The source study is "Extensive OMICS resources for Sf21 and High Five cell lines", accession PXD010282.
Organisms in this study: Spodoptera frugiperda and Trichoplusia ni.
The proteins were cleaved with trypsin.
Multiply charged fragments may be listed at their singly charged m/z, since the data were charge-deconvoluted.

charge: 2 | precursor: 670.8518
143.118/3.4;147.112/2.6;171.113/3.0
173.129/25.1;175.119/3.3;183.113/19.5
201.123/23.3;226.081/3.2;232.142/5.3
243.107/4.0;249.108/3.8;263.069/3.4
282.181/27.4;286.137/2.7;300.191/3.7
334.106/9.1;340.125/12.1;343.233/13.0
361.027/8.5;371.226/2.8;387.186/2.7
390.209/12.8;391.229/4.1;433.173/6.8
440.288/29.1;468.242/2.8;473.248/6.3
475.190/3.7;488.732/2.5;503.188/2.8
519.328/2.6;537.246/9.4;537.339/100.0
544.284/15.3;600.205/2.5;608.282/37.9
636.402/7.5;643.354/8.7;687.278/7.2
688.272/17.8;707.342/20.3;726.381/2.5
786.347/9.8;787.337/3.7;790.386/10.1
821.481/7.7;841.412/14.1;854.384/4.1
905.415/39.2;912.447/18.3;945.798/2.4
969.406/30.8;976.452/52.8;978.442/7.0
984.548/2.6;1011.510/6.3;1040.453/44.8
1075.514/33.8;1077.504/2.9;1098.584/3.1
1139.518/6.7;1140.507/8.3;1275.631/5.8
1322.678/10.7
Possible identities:
#1 QNNYNAVPPPVK (confidence 99%)
Chemical formula: C60H93N17O18
Intensity explained: 29%
Cleavages seen: 8 of 11
Source protein: Cell division cycle and apoptosis regulator protein 1-like (LOC113500549, A0A7E5W9M1)
Residues: 187-198
Measured neutral mass: 1339.689 Da
Residues whose order the peaks leave open: Q1-N2, N5-A6, P10-V11
Peak annotations: y(1) at 147.112; y(3) at 343.233; y(4) at 440.288; y(5) at 537.339; y(6) at 636.402; y(8) at 821.481; y(9) at 984.548; y(10) at 1098.584; b(2) at 243.107; b(2)-NH3 at 226.081; b(3)-NH3 at 340.125; b(4)-NH3 at 503.188; b(6)-H2O at 687.278; b(6)-NH3 at 688.272; b(7)-H2O at 786.347; b(7)-NH3 at 787.337; b(10)-H2O at 1077.504; int(VPPP) at 391.229